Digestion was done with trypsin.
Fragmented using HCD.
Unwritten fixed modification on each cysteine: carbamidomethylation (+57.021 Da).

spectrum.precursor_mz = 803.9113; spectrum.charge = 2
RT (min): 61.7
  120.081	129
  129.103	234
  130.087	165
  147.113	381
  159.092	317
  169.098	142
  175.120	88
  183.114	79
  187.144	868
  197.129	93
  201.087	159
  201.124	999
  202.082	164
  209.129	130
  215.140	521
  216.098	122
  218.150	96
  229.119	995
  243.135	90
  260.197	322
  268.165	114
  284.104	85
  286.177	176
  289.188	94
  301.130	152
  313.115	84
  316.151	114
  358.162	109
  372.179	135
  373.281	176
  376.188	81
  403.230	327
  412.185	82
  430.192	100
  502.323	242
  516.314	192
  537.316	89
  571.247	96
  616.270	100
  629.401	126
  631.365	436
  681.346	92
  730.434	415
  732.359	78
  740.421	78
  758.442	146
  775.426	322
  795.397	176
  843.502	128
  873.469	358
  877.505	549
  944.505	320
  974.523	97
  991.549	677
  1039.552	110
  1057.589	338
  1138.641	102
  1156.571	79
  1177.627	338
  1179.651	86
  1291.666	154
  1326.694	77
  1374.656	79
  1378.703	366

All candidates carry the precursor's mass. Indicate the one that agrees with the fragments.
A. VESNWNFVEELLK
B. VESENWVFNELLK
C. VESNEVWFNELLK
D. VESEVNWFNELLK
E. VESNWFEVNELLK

Final answer: A, VESNWNFVEELLK. b and y ions matched in the spectrum: 15 for A, 8 for B, 10 for C, 8 for D and 12 for E.

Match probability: 0.99
Assigned peaks: y1 at 147.113; y2 at 260.197; y3 at 373.281; y4 at 502.323; y5 at 631.365; y6 at 730.434; y7 at 877.505; y8 at 991.549; y9 at 1177.627; y10 at 1291.666; y11 at 1378.703; b2 at 229.119; b3 at 316.151; b4 at 430.192; b5 at 616.270; y1-H2O at 129.103; y1-NH3 at 130.087; y8-NH3 at 974.523; y11-NH3++ at 681.346; b4-H2O at 412.185; a2 at 201.124; precursor-NH3++ at 795.397; int SN at 202.082; int EL-CO at 215.140; int EL at 243.135; int NW at 301.130; int VEE at 358.162; int EEL at 372.179; int FVE at 376.188; imm(F) at 120.081; imm(W) at 159.092